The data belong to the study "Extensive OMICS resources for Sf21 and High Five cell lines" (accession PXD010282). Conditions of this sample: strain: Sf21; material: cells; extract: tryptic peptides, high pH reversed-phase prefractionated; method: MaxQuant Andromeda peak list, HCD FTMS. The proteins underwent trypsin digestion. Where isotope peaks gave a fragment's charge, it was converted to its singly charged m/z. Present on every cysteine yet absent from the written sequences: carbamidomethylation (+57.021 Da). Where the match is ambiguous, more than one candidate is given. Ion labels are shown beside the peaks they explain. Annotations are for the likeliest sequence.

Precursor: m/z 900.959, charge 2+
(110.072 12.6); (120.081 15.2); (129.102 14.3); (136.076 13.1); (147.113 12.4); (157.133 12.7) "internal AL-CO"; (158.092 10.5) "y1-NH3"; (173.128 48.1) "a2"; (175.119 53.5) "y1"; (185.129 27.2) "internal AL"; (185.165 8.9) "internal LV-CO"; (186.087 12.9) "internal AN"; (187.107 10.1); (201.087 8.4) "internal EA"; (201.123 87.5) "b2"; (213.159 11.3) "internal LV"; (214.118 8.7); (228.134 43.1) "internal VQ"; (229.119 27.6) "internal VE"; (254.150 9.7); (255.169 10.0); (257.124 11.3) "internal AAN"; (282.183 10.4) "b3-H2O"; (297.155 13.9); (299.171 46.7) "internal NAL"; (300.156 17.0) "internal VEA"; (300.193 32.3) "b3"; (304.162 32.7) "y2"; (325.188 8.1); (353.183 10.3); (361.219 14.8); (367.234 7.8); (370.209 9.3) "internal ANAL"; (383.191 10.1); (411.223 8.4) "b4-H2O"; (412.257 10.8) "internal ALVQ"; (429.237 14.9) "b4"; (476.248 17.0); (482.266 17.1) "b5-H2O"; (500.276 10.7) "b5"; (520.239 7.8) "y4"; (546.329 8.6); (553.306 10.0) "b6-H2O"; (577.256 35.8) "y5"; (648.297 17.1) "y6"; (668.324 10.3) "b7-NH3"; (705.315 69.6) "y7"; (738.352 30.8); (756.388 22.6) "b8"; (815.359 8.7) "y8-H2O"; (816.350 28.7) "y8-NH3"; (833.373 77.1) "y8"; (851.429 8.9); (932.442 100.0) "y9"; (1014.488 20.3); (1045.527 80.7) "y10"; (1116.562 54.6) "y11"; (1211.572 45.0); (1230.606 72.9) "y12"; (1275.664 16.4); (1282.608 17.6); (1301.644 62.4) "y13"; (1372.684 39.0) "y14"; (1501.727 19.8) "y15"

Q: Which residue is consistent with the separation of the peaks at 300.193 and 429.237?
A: The spacing of 129.044 matches glutamate (E), whose residue mass is 129.043.

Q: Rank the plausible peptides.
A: SLVEAANALVQGAGSEER - 99%